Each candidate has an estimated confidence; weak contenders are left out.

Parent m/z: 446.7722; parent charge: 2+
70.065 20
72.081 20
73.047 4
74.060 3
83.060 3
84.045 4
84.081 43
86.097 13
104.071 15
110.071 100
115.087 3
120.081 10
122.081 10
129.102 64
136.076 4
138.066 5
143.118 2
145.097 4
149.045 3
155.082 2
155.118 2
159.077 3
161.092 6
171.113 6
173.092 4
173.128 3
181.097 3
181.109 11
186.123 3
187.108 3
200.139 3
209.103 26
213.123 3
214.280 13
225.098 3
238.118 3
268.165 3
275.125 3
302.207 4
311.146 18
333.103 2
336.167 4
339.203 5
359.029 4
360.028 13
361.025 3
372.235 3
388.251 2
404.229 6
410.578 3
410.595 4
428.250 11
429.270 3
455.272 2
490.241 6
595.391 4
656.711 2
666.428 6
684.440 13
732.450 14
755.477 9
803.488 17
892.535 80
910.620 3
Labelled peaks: [(70.07, "imm(P)"), (84.08, "imm(K-NH3)"), (86.10, "imm(L/I)"), (110.07, "imm(H)"), (161.09, "y2"), (181.11, "a2"), (209.10, "b2"), (268.17, "internal PGL"), (339.20, "internal PGLA"), (428.25, "y5"), (684.44, "y7"), (732.45, "b7"), (755.48, "y8"), (803.49, "b8"), (892.54, "parent")]
Likeliest peptide: HAKKPGLAA
P(correct): 0.99
Modified residues: none; Molecular formula: C40H69N13O10; Mass error: +0.9 ppm; Share of listed intensity explained: 55%; Bonds covered: 5 of 8; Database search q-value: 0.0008; Neutral mass: 891.530 Da; Order not fixed by the main ion series: P5-L7

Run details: The study covers Homo sapiens and Human immunodeficiency virus 1. Sample conditions: strain: CD4.221-C*12:02; material: B lymphoblastoid cells; treatment: HIV-1 NL4-3 PolV472A infection; genotype: virus Pol V472A mutant; time: 3 days post infection; extract: HLA class I peptides (W6/32 immunoprecipitation); fraction: odd fraction pool. The spectra come from peptides that were not subjected to protease digestion. The peptides were measured on Q Exactive HF.